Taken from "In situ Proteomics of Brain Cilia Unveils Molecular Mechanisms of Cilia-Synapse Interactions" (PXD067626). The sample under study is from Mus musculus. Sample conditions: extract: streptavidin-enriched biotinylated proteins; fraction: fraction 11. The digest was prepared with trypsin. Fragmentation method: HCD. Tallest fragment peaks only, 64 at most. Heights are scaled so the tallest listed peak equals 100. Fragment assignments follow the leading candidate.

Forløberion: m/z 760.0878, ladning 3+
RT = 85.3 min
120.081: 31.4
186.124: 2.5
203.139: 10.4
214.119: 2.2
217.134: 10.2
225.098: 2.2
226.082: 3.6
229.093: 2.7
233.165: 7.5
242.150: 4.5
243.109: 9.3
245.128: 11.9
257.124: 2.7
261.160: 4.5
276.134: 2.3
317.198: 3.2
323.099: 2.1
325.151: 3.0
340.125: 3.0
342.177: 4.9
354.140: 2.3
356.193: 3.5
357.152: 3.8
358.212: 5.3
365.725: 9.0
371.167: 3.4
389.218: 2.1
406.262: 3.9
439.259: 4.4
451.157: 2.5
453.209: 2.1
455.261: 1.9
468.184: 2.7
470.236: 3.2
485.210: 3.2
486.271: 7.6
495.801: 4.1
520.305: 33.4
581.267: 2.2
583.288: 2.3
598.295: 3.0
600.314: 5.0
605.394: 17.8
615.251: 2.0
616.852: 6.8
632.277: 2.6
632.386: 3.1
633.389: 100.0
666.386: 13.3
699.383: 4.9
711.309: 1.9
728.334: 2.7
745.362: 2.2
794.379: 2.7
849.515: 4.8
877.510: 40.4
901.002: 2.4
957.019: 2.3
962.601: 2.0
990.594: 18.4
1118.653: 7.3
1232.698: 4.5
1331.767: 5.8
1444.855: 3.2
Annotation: 203.139 -> y2; 406.262 -> b1; 520.305 -> b2; 633.389 -> b3; 877.510 -> b5; 990.594 -> b6; 1118.653 -> b7; 1232.698 -> b8; 1331.767 -> b9; 1444.855 -> b10; 605.394 -> a3; 849.515 -> a5; 962.601 -> a6; 186.124 -> int. NV-CO; 214.119 -> int. NV; 217.134 -> int. PF-CO; 229.093 -> int. NN; 233.165 -> int. FL-CO; 242.150 -> int. LQ; 243.109 -> int. QN; 245.128 -> int. PF; 257.124 -> int. QQ; 261.160 -> int. FL; 276.134 -> int. QF; 342.177 -> int. QNV; 356.193 -> int. LQN; 357.152 -> int. NNQ; 358.212 -> int. IPF; 371.167 -> int. NQQ; 389.218 -> int. FLQ; 455.261 -> int. LQNV; 470.236 -> int. LNNQ; 485.210 -> int. NNQQ; 486.271 -> int. PFLQ; 600.314 -> int. PFLQN; 699.383 -> int. PFLQNV; 120.081 -> Imm-F
Interpretation: [+304.2071]-TNIPFLQNVLNNQQFLA, probability 0.99
Modified residues: a TMTpro tag on the N-terminus
Elemental formula: C98[13C]7H165N25[15N]2O29
Monoisotopic mass: 2277.2442 Da
Matched intensity: 81%
Backbone bonds with an ion: 10 of 16
Neutral mass: 2277.242 Da
Order not fixed by the main ion series: P4-F5, N11-F15, L16-A17